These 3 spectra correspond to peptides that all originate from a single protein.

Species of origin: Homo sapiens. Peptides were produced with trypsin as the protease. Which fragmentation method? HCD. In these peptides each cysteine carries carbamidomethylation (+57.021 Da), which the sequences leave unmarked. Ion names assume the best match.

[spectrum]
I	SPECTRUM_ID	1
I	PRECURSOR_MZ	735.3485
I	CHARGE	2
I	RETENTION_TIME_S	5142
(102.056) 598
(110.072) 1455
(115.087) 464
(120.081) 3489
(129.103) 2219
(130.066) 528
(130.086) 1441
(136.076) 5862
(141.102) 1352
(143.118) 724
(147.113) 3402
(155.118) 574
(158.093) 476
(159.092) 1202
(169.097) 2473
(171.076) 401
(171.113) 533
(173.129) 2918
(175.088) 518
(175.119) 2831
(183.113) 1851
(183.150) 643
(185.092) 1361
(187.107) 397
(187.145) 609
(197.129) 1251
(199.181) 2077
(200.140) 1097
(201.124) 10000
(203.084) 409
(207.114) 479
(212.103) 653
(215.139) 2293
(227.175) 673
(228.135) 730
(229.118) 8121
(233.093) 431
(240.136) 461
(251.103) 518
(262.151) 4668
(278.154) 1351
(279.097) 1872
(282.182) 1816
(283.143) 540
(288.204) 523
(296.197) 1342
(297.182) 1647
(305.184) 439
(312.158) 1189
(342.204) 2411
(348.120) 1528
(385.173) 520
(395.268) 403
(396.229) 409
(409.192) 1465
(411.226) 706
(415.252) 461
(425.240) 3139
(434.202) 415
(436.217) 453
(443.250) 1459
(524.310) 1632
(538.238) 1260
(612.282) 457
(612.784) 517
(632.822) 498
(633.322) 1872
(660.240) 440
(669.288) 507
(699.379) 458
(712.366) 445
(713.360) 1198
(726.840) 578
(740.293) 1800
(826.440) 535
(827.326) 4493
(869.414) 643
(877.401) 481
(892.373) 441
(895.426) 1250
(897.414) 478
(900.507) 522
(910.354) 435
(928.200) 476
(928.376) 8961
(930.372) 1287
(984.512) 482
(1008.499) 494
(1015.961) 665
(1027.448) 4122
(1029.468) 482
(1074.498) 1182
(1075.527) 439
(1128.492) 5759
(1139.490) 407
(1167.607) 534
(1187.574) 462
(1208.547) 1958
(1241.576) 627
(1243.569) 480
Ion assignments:
102.056	imm E
129.103	y1-H2O
130.086	y1-NH3
147.113	y1
187.145	internal LT-CO
197.129	internal LT-H2O
199.181	internal LL-CO
201.124	a2
215.139	internal LT
227.175	internal LL
229.118	b2
278.154	y2
342.204	b3
409.192	y3
425.240	b4-H2O
443.250	b4
524.310	b5-H2O
538.238	y4
612.282	y11-H2O^2
612.784	y11-NH3^2
726.840	precursor-NH3^2
740.293	y6
827.326	y7
928.376	y8
1027.448	y9
1128.492	y10
1241.576	y11
Proposed peptide: N[+0.9840]LLTVTSSDEMMK
Match probability: 99%

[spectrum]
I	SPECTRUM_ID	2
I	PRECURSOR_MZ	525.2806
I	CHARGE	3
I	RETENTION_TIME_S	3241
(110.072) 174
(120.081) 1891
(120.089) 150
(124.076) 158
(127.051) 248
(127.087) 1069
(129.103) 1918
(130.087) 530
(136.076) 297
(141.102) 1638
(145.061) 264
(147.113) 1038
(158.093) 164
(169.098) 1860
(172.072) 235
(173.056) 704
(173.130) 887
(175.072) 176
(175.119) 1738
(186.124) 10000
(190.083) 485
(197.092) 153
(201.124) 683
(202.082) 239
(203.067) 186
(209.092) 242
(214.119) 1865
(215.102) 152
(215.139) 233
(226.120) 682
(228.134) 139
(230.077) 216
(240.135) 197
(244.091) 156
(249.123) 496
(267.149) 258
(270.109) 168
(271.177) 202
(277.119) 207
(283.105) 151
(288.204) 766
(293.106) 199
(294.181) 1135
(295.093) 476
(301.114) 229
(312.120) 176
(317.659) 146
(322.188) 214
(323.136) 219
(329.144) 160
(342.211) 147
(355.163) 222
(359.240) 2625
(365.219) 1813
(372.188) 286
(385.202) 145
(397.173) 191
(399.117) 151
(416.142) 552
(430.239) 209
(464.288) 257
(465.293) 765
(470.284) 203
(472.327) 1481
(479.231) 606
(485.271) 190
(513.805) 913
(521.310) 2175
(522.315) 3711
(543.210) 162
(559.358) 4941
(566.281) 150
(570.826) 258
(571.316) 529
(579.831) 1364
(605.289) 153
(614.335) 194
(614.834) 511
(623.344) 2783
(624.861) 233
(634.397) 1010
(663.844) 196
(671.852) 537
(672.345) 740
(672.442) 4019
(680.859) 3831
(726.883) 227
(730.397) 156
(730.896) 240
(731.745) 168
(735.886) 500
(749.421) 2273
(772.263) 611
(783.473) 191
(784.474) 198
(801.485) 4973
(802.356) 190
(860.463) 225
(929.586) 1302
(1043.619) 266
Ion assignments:
158.093	y1-NH3
173.130	internal LS-CO
175.072	internal DS-CO
175.119	y1
186.124	a2
197.092	b2-NH3
201.124	internal LS
202.082	internal N[+0.9840]N-CO
203.067	internal DS
214.119	b2
215.102	internal VD
230.077	internal N[+0.9840]N
271.177	y2-NH3
288.204	y2
312.120	b3-NH3
329.144	b3
342.211	y3-NH3
359.240	y3
372.188	internal NKE
465.293	y8^2
472.327	y4
485.271	internal NKEL
513.805	y9-NH3^2
522.315	y9^2
559.358	y5
570.826	y10-H2O^2
571.316	y10-NH3^2
579.831	y10^2
614.335	y11-H2O^2
614.834	y11-NH3^2
623.344	y11^2
671.852	y12-H2O^2
672.345	y12-NH3^2
672.442	y6
680.859	y12^2
730.397	y13^2
730.896	y13^2 isotope
783.473	y7-H2O
801.485	y7
929.586	y8
1043.619	y9
Proposed peptide: NVDSN[+0.9840]NKELSIAIR
Match probability: 95%

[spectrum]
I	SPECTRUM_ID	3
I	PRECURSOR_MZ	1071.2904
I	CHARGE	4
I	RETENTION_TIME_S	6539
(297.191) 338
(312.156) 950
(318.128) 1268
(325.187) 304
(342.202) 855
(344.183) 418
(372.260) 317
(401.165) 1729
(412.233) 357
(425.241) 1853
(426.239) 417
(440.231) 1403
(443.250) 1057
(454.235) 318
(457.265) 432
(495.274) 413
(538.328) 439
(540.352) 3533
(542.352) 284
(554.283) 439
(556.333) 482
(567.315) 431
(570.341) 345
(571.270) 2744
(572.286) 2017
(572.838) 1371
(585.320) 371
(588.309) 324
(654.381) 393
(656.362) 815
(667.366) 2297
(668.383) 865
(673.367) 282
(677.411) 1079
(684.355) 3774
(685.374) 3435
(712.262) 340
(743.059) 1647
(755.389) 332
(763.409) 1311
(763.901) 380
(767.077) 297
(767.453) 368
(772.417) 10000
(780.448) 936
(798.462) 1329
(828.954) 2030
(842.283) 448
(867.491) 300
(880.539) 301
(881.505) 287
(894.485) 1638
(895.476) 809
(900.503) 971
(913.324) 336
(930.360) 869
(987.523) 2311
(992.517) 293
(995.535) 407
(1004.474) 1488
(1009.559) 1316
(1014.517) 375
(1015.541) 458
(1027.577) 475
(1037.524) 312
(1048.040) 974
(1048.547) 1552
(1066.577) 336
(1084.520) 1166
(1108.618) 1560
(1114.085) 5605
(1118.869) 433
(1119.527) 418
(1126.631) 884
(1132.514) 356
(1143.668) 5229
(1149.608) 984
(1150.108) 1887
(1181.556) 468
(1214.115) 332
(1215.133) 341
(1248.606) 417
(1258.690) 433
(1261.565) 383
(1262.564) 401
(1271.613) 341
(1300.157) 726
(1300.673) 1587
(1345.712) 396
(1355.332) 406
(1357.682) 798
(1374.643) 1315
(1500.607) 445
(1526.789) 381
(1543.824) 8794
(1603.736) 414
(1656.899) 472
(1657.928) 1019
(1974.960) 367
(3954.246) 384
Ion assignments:
297.191	internal PAK
318.128	internal WM
325.187	internal APGV
342.202	b3
344.183	internal TLE
372.260	y3
401.165	internal PTSD
425.241	b4-H2O
440.231	internal PGVW
443.250	b4
457.265	internal LTLE
538.328	b5-H2O
540.352	y5
556.333	b5
571.270	internal PGVWM
667.366	b6-H2O
673.367	y13^2
677.411	y6
684.355	internal PGVWMI
685.374	b6
743.059	y21^3
763.409	y15-H2O^2
763.901	y15-NH3^2
772.417	y15^2
780.448	b7-H2O
798.462	b7
828.954	y16^2
894.485	y17^2
987.523	y18^2
1009.559	b9-H2O
1027.577	b9
1108.618	b10-H2O
1114.085	y21^2
1119.527	y32^3
1126.631	b10
1143.668	y11
1149.608	y22^2
1150.108	y22^2 isotope
1214.115	y23^2
1258.690	y12
1300.157	y25^2
1345.712	y13
1526.789	y15-NH3
1543.824	y15
1656.899	y16
Proposed peptide: LDLTLEIQTVGEQENGDEAPGVWMIPTSDPAANLHPAKPK
Match probability: 99%

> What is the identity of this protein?
DNA-dependent protein kinase catalytic subunit (PRKDC, P78527).